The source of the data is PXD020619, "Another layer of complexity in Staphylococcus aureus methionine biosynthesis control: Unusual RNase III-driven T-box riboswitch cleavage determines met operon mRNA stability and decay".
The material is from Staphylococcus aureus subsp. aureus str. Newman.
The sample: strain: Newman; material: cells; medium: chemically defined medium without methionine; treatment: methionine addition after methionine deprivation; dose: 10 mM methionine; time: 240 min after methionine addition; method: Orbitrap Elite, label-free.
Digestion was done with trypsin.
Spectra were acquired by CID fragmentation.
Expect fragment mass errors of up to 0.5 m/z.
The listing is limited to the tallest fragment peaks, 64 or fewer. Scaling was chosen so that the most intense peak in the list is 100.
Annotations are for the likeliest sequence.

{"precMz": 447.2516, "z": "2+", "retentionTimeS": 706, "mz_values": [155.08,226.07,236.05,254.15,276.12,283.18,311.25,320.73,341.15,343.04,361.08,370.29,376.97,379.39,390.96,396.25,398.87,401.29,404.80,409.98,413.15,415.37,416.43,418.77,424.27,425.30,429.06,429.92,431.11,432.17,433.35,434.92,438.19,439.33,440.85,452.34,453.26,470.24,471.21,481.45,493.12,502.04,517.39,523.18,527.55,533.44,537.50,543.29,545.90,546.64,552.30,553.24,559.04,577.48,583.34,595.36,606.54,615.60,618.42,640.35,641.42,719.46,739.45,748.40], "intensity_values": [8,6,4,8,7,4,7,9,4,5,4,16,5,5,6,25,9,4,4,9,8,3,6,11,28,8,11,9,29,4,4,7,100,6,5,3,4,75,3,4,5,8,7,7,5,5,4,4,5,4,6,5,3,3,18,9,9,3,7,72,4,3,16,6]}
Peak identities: b2 155.08; a3 226.07; b3 254.15; y2 276.12; b4 311.25; y6²⁺ 320.73; y7²⁺ 370.29; a5 or y3-NH3 396.25; y8-H2O²⁺ 409.98; y3 413.15; y8²⁺ 418.77; b5 424.27; b5+i 425.30; parent-H2O²⁺ 438.19; y4 470.24; y4+i 471.21; y5 583.34; b7 618.42; y6 640.35; y6+i 641.42; b8 719.46; y7 739.45
Candidate: GPVGIGHTR, probability 99%
Precursor mass error: +0.8 ppm; Share of listed intensity explained: 64%; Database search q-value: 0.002; Organism: Staphylococcus aureus; Observed mass: 892.489 Da; Peptide ends: one end was not made by the enzyme